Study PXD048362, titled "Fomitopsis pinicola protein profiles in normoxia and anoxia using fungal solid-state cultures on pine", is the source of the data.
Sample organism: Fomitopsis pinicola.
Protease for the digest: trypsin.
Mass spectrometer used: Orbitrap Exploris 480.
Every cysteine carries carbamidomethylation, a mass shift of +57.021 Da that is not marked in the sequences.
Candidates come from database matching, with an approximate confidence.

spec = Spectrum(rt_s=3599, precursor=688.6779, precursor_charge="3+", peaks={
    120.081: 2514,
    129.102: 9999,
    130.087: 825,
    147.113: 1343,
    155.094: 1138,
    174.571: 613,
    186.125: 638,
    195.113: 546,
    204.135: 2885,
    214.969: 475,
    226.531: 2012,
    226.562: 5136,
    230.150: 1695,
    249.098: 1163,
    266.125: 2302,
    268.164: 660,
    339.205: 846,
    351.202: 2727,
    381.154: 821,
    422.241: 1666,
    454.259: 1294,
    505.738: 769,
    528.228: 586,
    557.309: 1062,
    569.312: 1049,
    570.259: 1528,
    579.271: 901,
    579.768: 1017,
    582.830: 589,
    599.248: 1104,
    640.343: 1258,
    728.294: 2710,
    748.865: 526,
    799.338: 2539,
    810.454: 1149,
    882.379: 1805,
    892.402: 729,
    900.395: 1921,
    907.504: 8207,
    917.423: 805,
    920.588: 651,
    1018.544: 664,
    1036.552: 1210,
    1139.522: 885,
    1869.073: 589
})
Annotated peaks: 147.113 -> y1 | 204.135 -> y2 | 351.202 -> y3 | 422.241 -> y4 | 569.312 -> y5 | 640.343 -> y6 | 810.454 -> y8 | 907.504 -> y9 | 454.259 -> y9++ | 1036.552 -> y10 | 582.830 -> y11++ | 266.125 -> b2 | 381.154 -> b3 | 528.228 -> b4 | 599.248 -> b5 | 728.294 -> b6 | 799.338 -> b7 | 900.395 -> b8 | 579.271 -> b10++ | 129.102 -> y1-H2O | 130.087 -> y1-NH3 | 186.125 -> y2-H2O | 1018.544 -> y10-H2O | 249.098 -> b2-NH3 | 882.379 -> b8-H2O | 505.738 -> b9-H2O++ | 1139.522 -> b10-H2O | 570.259 -> b10-H2O++ | 230.150 -> int(TK) | 268.164 -> int(PGL) | 339.205 -> int(PGLA) | 557.309 -> int(PGLAFA) | 120.081 -> F immonium | 579.768 -> b10++ 13C
Top candidate: HQDFAEATKEPGLAFAFGK
How sure: confident
Chemical formula: C95H138N24O28
Calculated mass: 2063.0112 Da
Mass error: +0.3 ppm
Intensity explained: 83%
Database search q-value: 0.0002
Order not fixed by the main ion series: H1-Q2, G12-L13